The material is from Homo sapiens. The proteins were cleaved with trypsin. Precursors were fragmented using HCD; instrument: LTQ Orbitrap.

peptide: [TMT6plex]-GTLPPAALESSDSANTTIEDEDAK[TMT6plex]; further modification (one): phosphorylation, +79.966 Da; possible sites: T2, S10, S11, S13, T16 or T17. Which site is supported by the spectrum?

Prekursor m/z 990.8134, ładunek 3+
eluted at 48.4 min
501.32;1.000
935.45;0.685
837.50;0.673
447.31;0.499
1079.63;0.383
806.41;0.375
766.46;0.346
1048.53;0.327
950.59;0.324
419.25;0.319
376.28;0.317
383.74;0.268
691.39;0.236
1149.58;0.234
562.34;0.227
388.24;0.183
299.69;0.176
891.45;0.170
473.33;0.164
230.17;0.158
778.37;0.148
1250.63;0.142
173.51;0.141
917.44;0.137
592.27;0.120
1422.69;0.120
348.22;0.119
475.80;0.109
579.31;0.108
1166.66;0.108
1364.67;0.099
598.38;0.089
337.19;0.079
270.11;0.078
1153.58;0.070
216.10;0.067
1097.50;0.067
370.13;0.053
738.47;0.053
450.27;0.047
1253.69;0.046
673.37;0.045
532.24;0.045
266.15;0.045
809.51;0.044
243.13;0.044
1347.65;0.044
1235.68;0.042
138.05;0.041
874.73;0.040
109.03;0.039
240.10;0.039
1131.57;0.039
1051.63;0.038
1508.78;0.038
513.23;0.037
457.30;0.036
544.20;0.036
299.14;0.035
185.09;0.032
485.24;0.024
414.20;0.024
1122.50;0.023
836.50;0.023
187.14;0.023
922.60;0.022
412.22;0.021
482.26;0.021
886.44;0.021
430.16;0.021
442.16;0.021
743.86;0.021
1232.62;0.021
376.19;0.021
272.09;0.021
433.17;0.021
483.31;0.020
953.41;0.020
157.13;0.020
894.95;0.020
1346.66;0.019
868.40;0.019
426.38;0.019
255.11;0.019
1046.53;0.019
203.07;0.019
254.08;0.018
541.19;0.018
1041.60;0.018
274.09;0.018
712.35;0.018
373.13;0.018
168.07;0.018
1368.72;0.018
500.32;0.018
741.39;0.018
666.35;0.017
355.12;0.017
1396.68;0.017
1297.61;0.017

The site that agrees with b11 at 1253.69 and b12 at 1368.72 is S13 and not S11. The assignment to S13 agrees with b10 at 1166.66, b11 at 1253.69 and b12 at 1368.72, while the assignment to S10 does not. Looking at y9 at 1250.63 and y10 at 1364.67, the match is with S13, not with T16. The answer is S13, corresponding to [TMT6plex]-GTLPPAALESSDS[Phospho]ANTTIEDEDAK[TMT6plex].

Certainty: 98%
Fragment annotation:
  203.07 internal SD
  216.10 internal NT
  230.17 intact tag
  243.13 internal LE
  266.15 internal PPA
  337.19 y4-H2O^2+
  376.28 y1
  388.24 b2
  447.31 y2
  450.27 internal PPAAL
  473.33 a3
  482.26 internal PAALE
  483.31 b3-H2O
  501.32 b3
  562.34 y3
  579.31 internal PPAALE
  598.38 b4
  673.37 y4-H2O
  691.39 y4
  738.47 a6
  766.46 b6
  806.41 y5
  809.51 a7
  837.50 b7
  917.44 y6-H2O
  922.60 a8
  935.45 y6
  950.59 b8
  1048.53 y7
  1051.63 a9
  1079.63 b9
  1131.57 y8-H2O
  1149.58 y8
  1166.66 b10
  1232.62 y9-H2O
  1235.68 b11-H2O
  1250.63 y9
  1253.69 b11
  1346.66 y10-H2O
  1347.65 y10-NH3
  1364.67 y10
  1368.72 b12
  1508.78 b14-H3PO4